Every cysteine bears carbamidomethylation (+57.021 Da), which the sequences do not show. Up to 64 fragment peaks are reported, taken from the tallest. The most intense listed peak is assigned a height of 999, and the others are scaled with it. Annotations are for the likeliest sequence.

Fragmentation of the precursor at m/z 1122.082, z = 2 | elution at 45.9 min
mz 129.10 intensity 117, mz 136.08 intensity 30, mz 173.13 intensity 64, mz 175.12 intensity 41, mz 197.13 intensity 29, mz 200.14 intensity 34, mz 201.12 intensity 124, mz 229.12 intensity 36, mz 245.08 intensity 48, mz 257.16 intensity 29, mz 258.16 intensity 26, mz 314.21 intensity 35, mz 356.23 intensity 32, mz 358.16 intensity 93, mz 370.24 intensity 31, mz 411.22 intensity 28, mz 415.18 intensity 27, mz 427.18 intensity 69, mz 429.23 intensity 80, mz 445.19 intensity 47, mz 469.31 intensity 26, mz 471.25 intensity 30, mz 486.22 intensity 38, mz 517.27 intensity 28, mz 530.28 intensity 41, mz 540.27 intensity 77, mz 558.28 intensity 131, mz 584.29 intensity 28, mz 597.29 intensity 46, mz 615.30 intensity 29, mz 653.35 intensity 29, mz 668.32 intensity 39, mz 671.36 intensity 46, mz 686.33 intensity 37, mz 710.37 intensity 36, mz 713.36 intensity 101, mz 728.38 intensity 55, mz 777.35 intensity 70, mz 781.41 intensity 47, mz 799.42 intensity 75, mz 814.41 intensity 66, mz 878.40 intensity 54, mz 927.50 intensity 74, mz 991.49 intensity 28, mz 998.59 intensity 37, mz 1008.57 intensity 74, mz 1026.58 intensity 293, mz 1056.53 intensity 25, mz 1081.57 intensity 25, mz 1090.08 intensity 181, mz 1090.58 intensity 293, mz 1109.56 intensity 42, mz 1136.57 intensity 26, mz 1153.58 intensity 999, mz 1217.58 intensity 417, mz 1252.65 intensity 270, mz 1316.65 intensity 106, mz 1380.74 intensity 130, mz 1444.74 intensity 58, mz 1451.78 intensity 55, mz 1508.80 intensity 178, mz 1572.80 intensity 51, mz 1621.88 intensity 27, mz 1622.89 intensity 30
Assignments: y1 +R 175.12 | y6 777.35 | y7 +T 878.40 | y8 +I 991.49 | y10 +PE 1217.58 | y11 +V 1316.65 | y12 +K 1444.74 | y14 +GA 1572.80 | b2 +SL 201.12 | b3 +I 314.21 | b4 +D 429.23 | b5 +E 558.28 | b6 +L 671.36 | b7 +G 728.38 | b8 +A 799.42 | b10 +KV 1026.58 | y2-CH4SO 258.16 | y6-CH4SO 713.36 | y7-CH4SO 814.41 | y9-CH4SO 1056.53 | y10-CH4SO 1153.58 | y11-CH4SO 1252.65 | y12-CH4SO 1380.74 | y13-CH4SO 1451.78 | y14-CH4SO 1508.80 | y15-CH4SO 1621.88 | b4-H2O 411.22 | b5-H2O 540.27 | b6-H2O 653.35 | b7-H2O 710.37 | b8-H2O 781.41 | b10-H2O 1008.57 | a2 173.13 | a5 530.28 | a10 998.59 | prec-CH4SO²⁺ 1090.08 | internal GAK 257.16 | internal GAKV 356.23 | internal IDE 358.16 | internal LGAK 370.24 | internal DELG 415.18 | internal LIDE 471.25 | prec-CH4SO²⁺ 13C 1090.58 | y15-CH4SO 13C 1622.89
Peptide matches: {"SLIDELGAKVPEITPTQEM(+15.99)R": "near certain"}
Elemental formula: C96H163N25O34S | Cleavages seen: 13 of 19 | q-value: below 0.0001 | Observed mass: 2242.149 Da

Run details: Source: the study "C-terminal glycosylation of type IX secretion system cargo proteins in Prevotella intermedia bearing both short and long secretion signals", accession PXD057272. Species: Prevotella intermedia ATCC 25611 = DSM 20706. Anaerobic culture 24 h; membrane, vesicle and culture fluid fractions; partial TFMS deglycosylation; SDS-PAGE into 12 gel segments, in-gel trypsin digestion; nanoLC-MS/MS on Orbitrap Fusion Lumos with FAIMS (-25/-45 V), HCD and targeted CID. The sample: strain: ATCC 25611; medium: brain-heart infusion and tryptic soy broth with hemin, vitamin K and cysteine; time: 24 h growth. Protease: trypsin. MS/MS acquired on Orbitrap Fusion Lumos.